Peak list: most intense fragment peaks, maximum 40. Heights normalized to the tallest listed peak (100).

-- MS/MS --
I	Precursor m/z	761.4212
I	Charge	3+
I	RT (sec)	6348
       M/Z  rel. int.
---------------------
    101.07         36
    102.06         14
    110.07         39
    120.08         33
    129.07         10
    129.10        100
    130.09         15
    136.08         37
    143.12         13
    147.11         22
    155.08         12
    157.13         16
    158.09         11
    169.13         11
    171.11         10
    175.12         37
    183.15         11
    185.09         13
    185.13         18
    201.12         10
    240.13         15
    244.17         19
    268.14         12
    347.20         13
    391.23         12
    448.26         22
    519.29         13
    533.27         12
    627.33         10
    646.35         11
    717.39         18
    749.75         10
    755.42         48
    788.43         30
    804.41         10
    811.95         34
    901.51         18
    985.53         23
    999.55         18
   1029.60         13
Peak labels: {"101.07": "a1", "102.06": "immonium E", "158.09": "y1-NH3", "175.12": "y1", "268.14": "b2-NH3", "347.20": "y3", "533.27": "y5", "627.33": "b11++", "646.35": "y6", "717.39": "y7", "755.42": "precursor-H2O+++", "788.43": "y8", "901.51": "y9", "999.55": "y19++", "1029.60": "y10"}
Assignment: QRAEAERVLAEKLAAIGEATR
How sure: 90%
PTMs: none
Calculated monoisotopic mass: 2281.2502 Da
From protein: Plectin (PLEC, Q15149)
Residues: 1964-1984
Species: Homo sapiens

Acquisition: The material is from Homo sapiens. Sample details: material: primary fibroblasts; treatment: untreated control; extract: nuclear protein fraction; method: LC-MS/MS Q Exactive, data-dependent, label-free. The proteins had been digested by trypsin. Peptide fragmentation: HCD.